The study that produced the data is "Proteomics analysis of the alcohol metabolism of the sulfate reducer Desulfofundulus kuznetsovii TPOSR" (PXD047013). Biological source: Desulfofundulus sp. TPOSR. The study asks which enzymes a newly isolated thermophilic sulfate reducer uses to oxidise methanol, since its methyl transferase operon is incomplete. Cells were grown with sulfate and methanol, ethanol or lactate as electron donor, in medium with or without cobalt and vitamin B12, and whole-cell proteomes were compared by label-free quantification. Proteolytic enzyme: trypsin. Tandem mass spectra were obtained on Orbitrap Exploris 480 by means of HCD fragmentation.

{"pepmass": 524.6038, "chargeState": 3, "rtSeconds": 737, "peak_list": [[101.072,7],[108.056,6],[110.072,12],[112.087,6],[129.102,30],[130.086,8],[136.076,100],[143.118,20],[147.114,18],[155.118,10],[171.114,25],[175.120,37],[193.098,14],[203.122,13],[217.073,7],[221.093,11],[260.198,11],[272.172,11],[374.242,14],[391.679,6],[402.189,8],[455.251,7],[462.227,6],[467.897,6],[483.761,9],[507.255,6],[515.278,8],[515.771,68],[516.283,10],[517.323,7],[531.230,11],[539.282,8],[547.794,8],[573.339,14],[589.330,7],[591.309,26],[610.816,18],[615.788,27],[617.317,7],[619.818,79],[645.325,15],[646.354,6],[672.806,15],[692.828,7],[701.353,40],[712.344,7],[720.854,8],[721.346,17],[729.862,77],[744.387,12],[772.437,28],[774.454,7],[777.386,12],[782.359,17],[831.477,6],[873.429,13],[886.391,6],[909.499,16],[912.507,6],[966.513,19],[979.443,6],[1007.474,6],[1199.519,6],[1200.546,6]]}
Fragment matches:
y1 +K 147.114
y2 +L 260.198
y3 +N 374.242
y5 +AQ 573.339
y7 +AQ 772.437
y8 +H 909.499
y8 2+ 455.251
y9 +G 966.513
y9 2+ 483.761
y10 2+ +Q 547.794
y11 2+ +S 591.309
y12 2+ +G 619.818
y13 2+ +Y 701.353
y14 2+ +G 729.862
b2 +LG 171.114
y1-H2O 129.102
y1-NH3 130.086
y10-NH3 2+ 539.282
y12-H2O 2+ 610.816
y14-H2O 2+ 720.854
y14-NH3 2+ 721.346
b8-H2O 782.359
b8-H2O 2+ 391.679
a2 143.118
GY-CO internal 193.098
GY internal 221.093
imm. Q 101.072
imm. H 110.072
imm. Y 136.076
Candidate: LGYGSQGHAQAQNLK - 0.80; or IGYGSQGHAQAQNLK - 0.20
Precursor neutral mass: 1570.790 Da